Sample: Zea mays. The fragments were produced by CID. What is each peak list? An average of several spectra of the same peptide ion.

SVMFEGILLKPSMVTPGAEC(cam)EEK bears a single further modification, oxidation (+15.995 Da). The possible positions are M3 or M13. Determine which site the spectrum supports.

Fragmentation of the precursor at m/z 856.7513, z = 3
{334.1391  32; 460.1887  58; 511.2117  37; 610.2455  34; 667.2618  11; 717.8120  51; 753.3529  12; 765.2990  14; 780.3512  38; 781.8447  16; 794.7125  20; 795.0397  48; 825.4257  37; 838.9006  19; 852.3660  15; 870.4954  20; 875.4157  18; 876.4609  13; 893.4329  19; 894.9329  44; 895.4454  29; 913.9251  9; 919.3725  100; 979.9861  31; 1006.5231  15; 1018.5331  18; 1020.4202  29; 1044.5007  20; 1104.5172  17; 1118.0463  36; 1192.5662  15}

Putting the modification on M3 matches y13^2 at 717.8120, b7 at 780.3512 and y16^2 at 894.9329; putting it on M13 does not. M3 is the site: SVM(ox)FEGILLKPSMVTPGAEC(cam)EEK.

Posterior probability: 99%
Fragment assignments: {"334.1391": "b3", "460.1887": "y8^2", "610.2455": "b5", "667.2618": "b6", "717.8120": "y13^2", "765.2990": "y6", "780.3512": "b7", "781.8447": "y14^2", "794.7125": "y21^3", "795.0397": "y21^3 isotope", "825.4257": "b15^2", "875.4157": "b8-18", "893.4329": "b8", "894.9329": "y16^2", "895.4454": "y16^2 isotope", "919.3725": "y8", "979.9861": "y18^2", "1006.5231": "b9", "1020.4202": "y9", "1044.5007": "y19^2", "1118.0463": "y20^2"}